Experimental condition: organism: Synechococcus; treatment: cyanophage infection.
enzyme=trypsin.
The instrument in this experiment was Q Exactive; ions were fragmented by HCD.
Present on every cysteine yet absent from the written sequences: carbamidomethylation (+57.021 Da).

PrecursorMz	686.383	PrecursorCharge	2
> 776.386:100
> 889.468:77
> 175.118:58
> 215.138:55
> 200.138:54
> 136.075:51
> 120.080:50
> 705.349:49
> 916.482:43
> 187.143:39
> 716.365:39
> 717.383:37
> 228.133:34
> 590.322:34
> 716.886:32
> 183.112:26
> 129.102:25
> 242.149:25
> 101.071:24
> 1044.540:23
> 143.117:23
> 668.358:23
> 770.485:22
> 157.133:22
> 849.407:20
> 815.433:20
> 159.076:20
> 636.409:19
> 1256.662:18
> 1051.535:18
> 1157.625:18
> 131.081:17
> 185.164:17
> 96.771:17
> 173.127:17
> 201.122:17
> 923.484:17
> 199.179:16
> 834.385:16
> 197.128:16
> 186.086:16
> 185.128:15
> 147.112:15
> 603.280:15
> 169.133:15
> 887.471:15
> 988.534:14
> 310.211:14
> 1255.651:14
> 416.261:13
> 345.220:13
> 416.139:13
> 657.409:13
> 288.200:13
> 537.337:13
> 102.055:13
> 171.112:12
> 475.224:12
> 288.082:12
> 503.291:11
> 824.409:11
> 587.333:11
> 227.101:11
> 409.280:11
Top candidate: TLLQTVLQQGDR - 0.99
Calculated monoisotopic mass: 1370.7518 Da; Intensity explained: 24%; Bonds covered: 8 of 11; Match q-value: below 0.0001; Residues whose order the peaks leave open: T1-L2, Q9-D11
Peak assignments:
175.118	y1
215.138	b2
916.482	y8
187.143	a2
716.365	y6
101.071	imm(Q)
1044.540	y9
815.433	y7
1157.625	y10
197.128	b2-H2O
603.280	y5
310.211	b3-H2O
475.224	y4